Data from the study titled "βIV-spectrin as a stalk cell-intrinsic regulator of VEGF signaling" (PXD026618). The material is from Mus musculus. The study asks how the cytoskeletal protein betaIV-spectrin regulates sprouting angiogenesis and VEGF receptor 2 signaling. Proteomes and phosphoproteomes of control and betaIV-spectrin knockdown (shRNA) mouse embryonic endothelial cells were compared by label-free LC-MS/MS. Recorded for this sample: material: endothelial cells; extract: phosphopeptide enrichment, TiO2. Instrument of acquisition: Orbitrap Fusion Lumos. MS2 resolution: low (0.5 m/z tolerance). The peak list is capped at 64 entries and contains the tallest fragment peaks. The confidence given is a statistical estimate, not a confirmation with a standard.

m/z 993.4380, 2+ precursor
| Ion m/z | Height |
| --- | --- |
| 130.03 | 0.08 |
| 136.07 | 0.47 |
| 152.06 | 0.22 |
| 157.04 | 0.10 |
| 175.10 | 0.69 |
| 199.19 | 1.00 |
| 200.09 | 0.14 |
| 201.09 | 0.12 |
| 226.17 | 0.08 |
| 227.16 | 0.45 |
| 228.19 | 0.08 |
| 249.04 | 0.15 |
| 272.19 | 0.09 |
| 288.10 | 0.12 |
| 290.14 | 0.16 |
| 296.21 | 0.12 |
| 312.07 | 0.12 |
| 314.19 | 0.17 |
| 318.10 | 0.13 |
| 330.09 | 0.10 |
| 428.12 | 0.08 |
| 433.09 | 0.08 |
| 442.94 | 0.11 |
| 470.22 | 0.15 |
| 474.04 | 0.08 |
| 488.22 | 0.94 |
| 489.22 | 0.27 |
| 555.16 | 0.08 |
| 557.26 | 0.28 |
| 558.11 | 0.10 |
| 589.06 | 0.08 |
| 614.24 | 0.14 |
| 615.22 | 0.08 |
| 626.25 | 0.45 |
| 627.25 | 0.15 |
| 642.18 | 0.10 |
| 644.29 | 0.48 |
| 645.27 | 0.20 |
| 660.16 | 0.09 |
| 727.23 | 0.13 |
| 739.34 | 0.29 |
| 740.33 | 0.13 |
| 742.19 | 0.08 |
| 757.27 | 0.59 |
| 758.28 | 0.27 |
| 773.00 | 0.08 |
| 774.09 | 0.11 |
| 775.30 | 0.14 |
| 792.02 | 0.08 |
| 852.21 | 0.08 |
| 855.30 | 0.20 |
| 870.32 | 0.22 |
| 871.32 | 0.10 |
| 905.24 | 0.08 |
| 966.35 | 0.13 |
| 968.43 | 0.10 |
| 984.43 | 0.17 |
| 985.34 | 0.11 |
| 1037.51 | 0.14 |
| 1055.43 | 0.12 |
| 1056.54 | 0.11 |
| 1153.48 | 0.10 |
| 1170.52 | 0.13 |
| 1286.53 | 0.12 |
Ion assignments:
175.10 → y1
290.14 → y2
742.19 → y6
855.30 → y7
968.43 → y8
1153.48 → y10
227.16 → b2
314.19 → b3
157.04 → y1-H2O
557.26 → y5-H3PO4
644.29 → y6-H3PO4
757.27 → y7-H3PO4
1170.52 → y11-H3PO4
296.21 → b3-H2O
199.19 → a2
470.22 → b5-H2O or y4-H2O
488.22 → y4 or b5
558.11 → y5-H3PO4 M+1
645.27 → y6-H3PO4 M+1
758.28 → y7-H3PO4 M+1
Sequence: LLSSSDDDANILSS[+79.9663]PTDR
ID confidence: 0.95
PTMs: phosphorylation on S14; Molecular formula: C77H129N22O37P; Calculated mass: 1984.8627 Da; Mass error: -0.6 ppm; Explained intensity: 51%; Protein's organism: Mus musculus; Observed mass: 1984.861 Da